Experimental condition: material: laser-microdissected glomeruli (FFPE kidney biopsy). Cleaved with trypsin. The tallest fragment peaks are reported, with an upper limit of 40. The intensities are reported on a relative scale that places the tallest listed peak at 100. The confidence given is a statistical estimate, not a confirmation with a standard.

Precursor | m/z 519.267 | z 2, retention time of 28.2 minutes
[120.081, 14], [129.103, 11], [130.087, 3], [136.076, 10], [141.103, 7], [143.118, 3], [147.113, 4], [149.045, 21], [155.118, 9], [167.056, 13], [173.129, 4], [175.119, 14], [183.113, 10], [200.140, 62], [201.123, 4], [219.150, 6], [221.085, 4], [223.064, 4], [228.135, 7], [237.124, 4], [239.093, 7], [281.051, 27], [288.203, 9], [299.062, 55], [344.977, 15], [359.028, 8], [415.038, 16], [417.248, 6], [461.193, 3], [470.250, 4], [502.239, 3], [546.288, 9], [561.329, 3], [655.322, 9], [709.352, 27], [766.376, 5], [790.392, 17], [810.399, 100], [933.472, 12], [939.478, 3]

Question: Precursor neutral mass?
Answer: A neutral mass of 1036.519 Da follows from (m/z − 1.00728) × 2.

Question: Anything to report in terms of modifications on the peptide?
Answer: No, none.

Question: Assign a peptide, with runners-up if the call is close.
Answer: NITYEELR [0.99]

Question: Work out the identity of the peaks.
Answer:
136.076: imm Y
175.119: y1
200.140: a2
228.135: b2
288.203: y2
417.248: y3
546.288: y4
709.352: y5
810.399: y6